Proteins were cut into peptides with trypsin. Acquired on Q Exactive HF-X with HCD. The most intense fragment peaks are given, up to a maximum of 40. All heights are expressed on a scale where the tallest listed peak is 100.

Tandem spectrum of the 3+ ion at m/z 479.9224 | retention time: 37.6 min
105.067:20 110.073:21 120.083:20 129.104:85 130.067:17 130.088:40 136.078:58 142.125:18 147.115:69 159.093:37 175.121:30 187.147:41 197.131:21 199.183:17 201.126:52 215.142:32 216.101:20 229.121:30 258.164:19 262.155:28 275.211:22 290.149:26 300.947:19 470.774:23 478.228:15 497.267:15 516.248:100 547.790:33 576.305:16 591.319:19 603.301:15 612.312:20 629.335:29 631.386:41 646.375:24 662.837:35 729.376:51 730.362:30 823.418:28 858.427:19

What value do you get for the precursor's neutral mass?
The value is 1436.745 Da, the product of (m/z − 1.00728) and 3.

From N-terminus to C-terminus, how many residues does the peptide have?
Peptide length = 13 residues.

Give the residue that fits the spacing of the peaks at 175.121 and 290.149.
Delta = 115.028; match: aspartate (D) (residue mass 115.027).

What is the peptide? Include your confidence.
ITETGLGHIPEDR [0.99]

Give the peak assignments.
516.25 y4 | 187.15 a2 | 662.84 y12^2+ | 547.79 y10^2+ | 215.14 b2 | 175.12 y1 | 629.34 y5 | 823.42 y7 | 290.15 y2 | 197.13 b2-H2O | 110.07 immonium H | 612.31 y11^2+ | 497.27 y9^2+